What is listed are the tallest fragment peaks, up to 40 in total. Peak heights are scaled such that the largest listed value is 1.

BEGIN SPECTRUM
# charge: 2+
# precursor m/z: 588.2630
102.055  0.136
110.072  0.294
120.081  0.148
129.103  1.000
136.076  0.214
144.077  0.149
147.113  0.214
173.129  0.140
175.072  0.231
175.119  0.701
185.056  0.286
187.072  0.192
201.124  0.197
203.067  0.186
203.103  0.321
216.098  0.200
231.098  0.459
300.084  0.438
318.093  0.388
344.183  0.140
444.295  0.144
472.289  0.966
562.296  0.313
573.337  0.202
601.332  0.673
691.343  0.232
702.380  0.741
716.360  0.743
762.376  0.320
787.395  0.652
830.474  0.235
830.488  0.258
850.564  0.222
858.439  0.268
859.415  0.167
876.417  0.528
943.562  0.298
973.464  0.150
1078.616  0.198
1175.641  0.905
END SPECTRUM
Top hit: DSDAADEPSIR (99%)
Modified residues: none
Formula: C46H74N14O22
Theoretical neutral mass: 1174.5102 Da
Precursor error: +1.1 ppm
Matched intensity: 41%
Cleavages seen: 7 of 10
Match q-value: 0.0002
Protein's organism: Trypanosoma brucei
Order taken from the database: D1-S2, P8-I10
Assigned peaks:
472.289: y4
716.360: y6
175.119: y1
601.332: y5
787.395: y7
300.084: b3-H2O
318.093: b3
185.056: b2-H2O
858.439: y8
175.072: a2
203.067: b2
973.464: y9
102.055: immonium E

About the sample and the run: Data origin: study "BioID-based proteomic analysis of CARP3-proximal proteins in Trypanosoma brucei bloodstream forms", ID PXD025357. Sample origin: Trypanosoma brucei. Sample conditions: material: cells; time: bloodstream form. The protein sample was treated with trypsin for digestion. Instrument of acquisition: Q Exactive. Peaks come from MaxQuant's processed lists, in which most multiply charged fragments are given as 1+.